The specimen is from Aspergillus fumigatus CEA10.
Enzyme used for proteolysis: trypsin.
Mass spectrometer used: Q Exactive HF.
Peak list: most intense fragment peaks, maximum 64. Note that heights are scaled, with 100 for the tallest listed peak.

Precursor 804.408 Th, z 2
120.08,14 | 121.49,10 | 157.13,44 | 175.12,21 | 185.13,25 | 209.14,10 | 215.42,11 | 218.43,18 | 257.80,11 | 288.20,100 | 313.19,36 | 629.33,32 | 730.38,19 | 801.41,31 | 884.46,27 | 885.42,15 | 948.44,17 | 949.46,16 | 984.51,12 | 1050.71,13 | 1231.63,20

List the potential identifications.
AIQFTVM(ox)ATPEDLR
P(correct): 0.99

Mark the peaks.
mz,ion
288.20,y2
157.13,a2
313.19,b3
629.33,y5
801.41,y7
185.13,b2
175.12,y1
1231.63,y11-CH4SO
730.38,y6
948.44,y8
120.08,F immonium

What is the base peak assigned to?
m/z: 288.20 | Ion: y2 | Description: the last 2 residues (LR), charge 1+

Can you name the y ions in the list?
y1, y2, y5, y6, y7 and y8.

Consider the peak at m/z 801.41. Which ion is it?
m/z: 801.41 | Ion: y7 | Description: the last 7 residues (ATPEDLR), charge 1+